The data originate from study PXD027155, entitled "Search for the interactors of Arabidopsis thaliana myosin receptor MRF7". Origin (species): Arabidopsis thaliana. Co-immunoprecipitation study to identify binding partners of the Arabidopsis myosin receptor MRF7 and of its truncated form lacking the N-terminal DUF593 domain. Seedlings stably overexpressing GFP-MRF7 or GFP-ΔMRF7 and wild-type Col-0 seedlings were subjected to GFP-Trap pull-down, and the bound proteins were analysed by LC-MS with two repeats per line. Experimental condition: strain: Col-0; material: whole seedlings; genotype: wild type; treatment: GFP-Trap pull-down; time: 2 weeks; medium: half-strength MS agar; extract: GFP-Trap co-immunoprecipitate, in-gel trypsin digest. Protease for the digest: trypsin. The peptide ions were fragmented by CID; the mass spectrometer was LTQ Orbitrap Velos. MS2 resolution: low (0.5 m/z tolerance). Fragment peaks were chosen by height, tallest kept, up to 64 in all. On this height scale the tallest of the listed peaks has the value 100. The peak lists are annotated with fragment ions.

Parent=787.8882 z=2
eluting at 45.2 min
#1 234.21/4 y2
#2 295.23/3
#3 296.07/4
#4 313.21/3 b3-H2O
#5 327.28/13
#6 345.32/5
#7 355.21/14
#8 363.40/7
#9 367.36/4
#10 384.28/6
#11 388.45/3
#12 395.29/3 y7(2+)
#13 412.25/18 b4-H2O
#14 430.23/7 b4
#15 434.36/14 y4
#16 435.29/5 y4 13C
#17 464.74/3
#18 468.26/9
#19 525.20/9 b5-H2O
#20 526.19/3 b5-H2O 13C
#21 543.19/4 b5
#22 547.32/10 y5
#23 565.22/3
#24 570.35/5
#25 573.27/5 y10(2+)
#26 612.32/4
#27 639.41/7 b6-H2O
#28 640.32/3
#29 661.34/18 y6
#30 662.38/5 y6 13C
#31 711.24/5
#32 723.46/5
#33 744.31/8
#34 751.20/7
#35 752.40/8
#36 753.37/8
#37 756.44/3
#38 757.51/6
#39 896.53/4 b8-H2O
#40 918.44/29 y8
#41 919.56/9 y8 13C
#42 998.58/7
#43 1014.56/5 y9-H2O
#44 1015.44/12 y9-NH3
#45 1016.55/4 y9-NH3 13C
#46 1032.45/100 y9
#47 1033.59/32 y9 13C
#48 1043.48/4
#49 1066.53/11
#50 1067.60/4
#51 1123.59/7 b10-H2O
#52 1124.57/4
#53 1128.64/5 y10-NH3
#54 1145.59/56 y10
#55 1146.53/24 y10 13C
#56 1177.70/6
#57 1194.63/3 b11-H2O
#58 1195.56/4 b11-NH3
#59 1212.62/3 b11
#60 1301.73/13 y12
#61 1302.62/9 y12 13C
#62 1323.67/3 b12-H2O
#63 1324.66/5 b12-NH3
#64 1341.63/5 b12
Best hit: E[+57.0215]SGVINEQNLAESK, tentative
Precursor neutral mass: 1573.762 Da